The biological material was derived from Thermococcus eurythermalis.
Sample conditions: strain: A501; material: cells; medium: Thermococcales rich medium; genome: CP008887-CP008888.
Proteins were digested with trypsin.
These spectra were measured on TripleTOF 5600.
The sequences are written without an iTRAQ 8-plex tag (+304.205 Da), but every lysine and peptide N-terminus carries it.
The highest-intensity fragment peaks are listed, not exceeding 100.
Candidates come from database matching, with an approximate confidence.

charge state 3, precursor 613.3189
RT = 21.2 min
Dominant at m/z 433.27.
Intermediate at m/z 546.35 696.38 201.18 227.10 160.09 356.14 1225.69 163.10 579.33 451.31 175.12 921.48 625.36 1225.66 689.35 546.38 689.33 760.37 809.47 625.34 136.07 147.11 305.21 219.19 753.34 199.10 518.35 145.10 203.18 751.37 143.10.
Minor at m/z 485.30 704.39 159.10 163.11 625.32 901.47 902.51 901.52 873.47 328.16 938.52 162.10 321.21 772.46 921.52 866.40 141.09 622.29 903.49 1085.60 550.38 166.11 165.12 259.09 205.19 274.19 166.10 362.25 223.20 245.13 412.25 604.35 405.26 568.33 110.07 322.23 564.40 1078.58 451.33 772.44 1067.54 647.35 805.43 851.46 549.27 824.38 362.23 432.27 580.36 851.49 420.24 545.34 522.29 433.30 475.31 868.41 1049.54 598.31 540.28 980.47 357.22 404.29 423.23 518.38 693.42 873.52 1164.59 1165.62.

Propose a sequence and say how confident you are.
QIPEELAGM(ox)QM(ox)VR
How sure: 99%

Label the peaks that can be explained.
433.27 b1
546.35 b2
356.14 internal PEE
175.12 y1
1225.66 b9-CH4SO
760.37 y7-CH4SO
753.34 y6
518.35 a2
901.47 b5
1085.60 b7
274.19 y2
772.44 b4
549.27 y4
824.38 y7
357.22 y3-CH4SO

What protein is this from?
ABC transporter substrate-binding protein (TEU_08000, A0A097QUX1), residues 123 to 135.